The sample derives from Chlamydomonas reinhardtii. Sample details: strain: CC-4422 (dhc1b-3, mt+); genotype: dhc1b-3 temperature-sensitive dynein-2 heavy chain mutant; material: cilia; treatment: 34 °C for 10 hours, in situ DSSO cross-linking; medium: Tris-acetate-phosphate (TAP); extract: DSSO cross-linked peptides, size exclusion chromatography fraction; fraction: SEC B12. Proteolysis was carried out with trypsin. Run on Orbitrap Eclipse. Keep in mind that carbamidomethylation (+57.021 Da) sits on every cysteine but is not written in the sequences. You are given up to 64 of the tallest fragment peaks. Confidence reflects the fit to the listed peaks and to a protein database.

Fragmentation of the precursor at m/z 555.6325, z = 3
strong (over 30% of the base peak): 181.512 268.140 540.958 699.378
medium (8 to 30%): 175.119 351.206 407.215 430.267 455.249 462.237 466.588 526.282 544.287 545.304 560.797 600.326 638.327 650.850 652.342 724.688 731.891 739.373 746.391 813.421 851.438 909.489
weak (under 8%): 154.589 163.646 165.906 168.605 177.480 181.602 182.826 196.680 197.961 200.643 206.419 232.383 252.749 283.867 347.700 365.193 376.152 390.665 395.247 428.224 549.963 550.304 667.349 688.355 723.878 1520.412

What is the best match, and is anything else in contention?
[Gln->pyro-Glu]-QRPTTATPQRPTTAR
Match confidence: very strong
Also possible: nothing close

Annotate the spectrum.
175.119 [y1], 268.140 [b2], 351.206 [y6 2+], 365.193 [b3], 455.249 [y8-NH3 2+], 466.588 [y13 3+], 545.304 [y5], 560.797 [b10 2+], 600.326 [y11 2+], 638.327 [b6], 650.850 [y12 2+], 699.378 [y13 2+], 739.373 [b7], 909.489 [y8-NH3]